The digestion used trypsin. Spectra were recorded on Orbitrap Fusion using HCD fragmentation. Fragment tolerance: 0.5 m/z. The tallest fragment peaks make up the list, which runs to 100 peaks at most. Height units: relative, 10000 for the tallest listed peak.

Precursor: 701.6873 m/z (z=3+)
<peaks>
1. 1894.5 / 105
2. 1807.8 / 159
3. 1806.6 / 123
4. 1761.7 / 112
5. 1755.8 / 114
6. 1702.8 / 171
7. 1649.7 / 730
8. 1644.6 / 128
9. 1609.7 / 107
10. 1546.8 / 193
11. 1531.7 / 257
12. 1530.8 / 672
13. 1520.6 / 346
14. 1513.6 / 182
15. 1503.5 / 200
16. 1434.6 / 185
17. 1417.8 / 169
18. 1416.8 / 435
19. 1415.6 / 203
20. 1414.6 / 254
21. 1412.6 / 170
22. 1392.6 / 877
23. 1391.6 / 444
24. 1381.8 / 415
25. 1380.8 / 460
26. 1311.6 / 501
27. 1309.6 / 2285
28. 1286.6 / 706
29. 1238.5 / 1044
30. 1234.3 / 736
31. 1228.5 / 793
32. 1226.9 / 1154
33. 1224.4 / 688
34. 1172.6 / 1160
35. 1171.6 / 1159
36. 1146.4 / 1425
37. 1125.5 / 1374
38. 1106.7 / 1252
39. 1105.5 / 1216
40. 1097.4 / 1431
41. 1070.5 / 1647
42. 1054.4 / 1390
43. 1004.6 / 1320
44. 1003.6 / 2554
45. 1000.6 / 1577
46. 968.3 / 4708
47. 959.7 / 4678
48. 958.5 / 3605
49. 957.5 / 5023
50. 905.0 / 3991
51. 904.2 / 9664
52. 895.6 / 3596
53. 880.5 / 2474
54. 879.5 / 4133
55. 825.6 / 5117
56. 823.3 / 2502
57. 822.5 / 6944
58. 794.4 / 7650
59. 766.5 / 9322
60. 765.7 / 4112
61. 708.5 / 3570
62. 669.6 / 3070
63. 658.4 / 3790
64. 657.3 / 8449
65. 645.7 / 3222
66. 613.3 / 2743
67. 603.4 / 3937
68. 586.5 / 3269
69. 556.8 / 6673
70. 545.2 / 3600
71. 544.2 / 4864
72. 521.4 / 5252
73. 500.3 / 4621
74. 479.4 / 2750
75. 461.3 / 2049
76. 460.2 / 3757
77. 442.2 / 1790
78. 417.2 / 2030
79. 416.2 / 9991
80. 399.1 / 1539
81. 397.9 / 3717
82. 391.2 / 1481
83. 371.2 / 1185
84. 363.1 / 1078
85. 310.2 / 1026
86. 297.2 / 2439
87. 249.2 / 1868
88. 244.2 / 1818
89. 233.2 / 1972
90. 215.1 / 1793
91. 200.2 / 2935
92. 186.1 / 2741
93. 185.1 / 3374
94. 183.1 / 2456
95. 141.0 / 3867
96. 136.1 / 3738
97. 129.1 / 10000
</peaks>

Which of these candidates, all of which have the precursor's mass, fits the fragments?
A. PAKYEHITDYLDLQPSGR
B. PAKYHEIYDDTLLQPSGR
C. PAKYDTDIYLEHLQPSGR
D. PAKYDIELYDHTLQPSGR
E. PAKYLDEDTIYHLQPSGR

The answer is PAKYLDEDTIYHLQPSGR, option E. Matched fragment ions of the b and y series: 10 for A, 10 for B, 13 for C, 14 for D and 24 for E.

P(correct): 0.99
Ion assignments: 136.1 is Y immonium; 141.0 is a2; 215.1 is y2-NH3; 297.2 is b3; 391.2 is y10³⁺; 397.9 is y7²⁺; 416.2 is y4; 417.2 is y4 iso1; 442.2 is b4-H2O; 460.2 is b4; 479.4 is y8²⁺; 544.2 is y5; 586.5 is y10²⁺; 645.7 is y16³⁺; 657.3 is y6; 658.4 is y6 iso1; 669.6 is y17³⁺; 708.5 is y12²⁺; 765.7 is y13²⁺; 794.4 is y7; 822.5 is y14²⁺; 904.2 is y15²⁺; 957.5 is y8; 958.5 is y8 iso1; 968.3 is y16²⁺; 1003.6 is y17²⁺; 1070.5 is y9; 1146.4 is b10; 1171.6 is y10; 1286.6 is y11; 1309.6 is b11; 1530.8 is y13; 1531.7 is y13 iso1